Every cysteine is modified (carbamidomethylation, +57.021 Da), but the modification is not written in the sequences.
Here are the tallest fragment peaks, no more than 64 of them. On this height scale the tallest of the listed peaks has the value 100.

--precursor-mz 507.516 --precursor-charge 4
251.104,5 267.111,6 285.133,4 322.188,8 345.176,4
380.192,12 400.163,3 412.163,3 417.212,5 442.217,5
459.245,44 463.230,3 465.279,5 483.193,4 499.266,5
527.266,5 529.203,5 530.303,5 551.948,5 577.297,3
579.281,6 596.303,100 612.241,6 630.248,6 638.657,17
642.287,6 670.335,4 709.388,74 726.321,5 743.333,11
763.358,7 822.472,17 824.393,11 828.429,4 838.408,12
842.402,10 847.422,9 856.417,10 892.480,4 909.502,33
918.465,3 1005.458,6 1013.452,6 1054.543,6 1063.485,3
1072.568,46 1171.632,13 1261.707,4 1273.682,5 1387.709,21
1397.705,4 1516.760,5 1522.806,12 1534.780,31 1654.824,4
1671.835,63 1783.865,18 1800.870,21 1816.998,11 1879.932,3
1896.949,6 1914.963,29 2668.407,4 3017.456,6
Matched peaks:
322.19	y2
459.25	y3
596.30	y4
709.39	y5
822.47	y6
909.50	y7
1072.57	y8
1171.63	y9
1387.71	y11
1534.78	y12
1671.84	y13
1800.87	y14
638.66	y15+++
856.42	b7
442.22	y3-NH3
579.28	y4-NH3
892.48	y7-NH3
1516.76	y12-H2O
1783.87	y14-NH3
1896.95	y15-NH3
838.41	b7-H2O
251.10	YS internal
285.13	HF internal
380.19	LEH internal
400.16	HFD internal
529.20	EHFD internal
Proposed sequence: ILEHFDTVYSILHHFR (99%)
Theoretical neutral mass: 2026.0425 Da
Cleavages seen: 13 of 15
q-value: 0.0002

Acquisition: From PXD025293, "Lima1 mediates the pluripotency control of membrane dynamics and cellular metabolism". Species of origin: Mus musculus. Sample conditions: treatment: proximity-dependent biotinylation of Lima1 interactors; extract: anti-biotin antibody enrichment of biotinylated peptides. Digestion protease: trypsin. Data acquired on timsTOF Pro. Peaks come from MaxQuant's processed lists, in which most multiply charged fragments are given as 1+.